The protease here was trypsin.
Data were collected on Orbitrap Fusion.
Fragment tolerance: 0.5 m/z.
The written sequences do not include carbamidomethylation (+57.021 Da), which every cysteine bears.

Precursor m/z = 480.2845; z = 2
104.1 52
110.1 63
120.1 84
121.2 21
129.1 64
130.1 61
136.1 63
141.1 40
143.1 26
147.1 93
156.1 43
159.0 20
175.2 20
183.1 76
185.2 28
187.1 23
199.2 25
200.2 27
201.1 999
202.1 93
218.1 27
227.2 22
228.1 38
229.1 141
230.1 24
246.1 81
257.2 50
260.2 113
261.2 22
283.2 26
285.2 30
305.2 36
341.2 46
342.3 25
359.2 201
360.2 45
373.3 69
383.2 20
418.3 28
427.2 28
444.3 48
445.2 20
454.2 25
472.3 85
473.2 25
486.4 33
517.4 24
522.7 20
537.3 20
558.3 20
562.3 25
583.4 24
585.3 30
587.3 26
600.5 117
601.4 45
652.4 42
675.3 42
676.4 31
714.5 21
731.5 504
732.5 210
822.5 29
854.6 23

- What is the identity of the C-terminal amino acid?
  Residue: lysine (K).

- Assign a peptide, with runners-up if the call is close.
  DIMNLILK
Match confidence: confident, 99%

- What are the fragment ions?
  a2	201.1
y6	731.5
y6 isotope	732.5
b2	229.1
y5	600.5
y2	260.2
y1	147.1
y3	373.3
y1-H2O	129.1
immonium M	104.1
y5 isotope	601.4
y4	486.4
b5	587.3
y5-NH3	583.4
y6-NH3	714.5

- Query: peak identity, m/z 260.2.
  Peak m/z 260.2 -> y2: the last 2 residues (LK), charge 1+.

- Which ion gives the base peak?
  m/z 201.1, ion a2, the first 2 residues (DI), charge 1+, minus CO.